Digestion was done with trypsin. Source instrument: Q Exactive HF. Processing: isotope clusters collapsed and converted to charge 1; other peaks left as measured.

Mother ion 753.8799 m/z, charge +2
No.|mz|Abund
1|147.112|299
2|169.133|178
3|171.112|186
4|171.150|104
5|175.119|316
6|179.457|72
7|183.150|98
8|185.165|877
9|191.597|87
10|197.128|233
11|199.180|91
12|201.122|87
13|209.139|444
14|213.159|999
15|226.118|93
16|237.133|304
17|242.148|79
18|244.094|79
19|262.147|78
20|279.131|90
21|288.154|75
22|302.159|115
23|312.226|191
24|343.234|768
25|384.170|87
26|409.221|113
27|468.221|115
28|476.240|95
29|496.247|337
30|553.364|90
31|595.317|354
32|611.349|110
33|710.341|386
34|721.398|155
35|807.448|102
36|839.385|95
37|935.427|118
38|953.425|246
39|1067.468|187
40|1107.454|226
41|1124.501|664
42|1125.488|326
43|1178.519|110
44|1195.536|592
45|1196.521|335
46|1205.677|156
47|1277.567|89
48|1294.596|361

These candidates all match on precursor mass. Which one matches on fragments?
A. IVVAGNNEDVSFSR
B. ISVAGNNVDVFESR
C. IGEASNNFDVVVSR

A.

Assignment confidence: 99%
Fragment ions:
171.112	internal-VA
175.119	y1+
185.165	a2+
213.159	b2+
244.094	internal-NE
262.147	y2+
312.226	b3+
409.221	y3+
468.221	y8-H2O++
496.247	y4+
595.317	y5+
710.341	y6+
839.385	y7+
935.427	y8-H2O+
953.425	y8+
1067.468	y9+
1107.454	y10-NH3+
1124.501	y10+
1178.519	y11-NH3+
1195.536	y11+
1277.567	y12-NH3+
1294.596	y12+